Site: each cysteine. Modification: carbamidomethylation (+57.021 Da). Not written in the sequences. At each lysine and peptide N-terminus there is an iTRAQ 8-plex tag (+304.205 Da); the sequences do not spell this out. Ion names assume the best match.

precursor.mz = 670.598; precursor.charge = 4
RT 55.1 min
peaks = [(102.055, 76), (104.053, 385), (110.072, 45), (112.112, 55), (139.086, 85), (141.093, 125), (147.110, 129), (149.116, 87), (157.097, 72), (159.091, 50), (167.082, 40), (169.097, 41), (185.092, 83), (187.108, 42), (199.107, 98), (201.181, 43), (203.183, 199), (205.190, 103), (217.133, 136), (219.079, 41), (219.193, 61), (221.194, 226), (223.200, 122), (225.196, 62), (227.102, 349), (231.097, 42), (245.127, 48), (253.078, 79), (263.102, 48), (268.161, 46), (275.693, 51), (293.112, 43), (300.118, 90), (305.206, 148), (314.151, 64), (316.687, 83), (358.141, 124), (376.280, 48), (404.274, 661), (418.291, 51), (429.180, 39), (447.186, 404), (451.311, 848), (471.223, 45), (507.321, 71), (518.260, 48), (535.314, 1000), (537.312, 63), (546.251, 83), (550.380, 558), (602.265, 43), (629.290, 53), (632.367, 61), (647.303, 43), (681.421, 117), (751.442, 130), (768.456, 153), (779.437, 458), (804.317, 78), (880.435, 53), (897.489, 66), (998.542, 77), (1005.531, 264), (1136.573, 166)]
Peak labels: 102.06 E immonium | 104.05 M immonium | 157.10 PS-CO internal | 185.09 PS internal | 199.11 PE-CO internal | 217.13 PF-CO internal | 219.08 SM internal | 227.10 PE internal | 231.10 TE internal | 245.13 PF internal | 275.69 y2^2 | 358.14 PEM internal | 376.28 a1 | 404.27 b1 | 447.19 ESMV internal | 451.31 y1 | 507.32 a2 | 535.31 b2 | 546.25 PSFDV internal | 550.38 y2 | 632.37 b3 | 681.42 y3 | 751.44 a4 | 768.46 y4 | 779.44 b4 | 897.49 y5 | 998.54 y6 | 1005.53 b6 | 1136.57 b7
Leading candidate: VMPFPEMPSFDVTESMVK
Confidence in the match: 99%
Modifications: only the fixed ones; Monoisotopic mass: 2678.3619 Da; Cleavages seen: 12 of 17; Taxon: Penaeus vannamei; Neutral mass: 2678.363 Da

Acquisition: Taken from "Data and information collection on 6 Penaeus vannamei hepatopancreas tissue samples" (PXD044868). In terms of species, the sample is from Penaeus vannamei. Sample details: material: hepatopancreas; treatment: white spot syndrome virus infection; time: 12 h post infection. Digestion of the proteins employed trypsin. The instrument in this experiment was Q Exactive HF.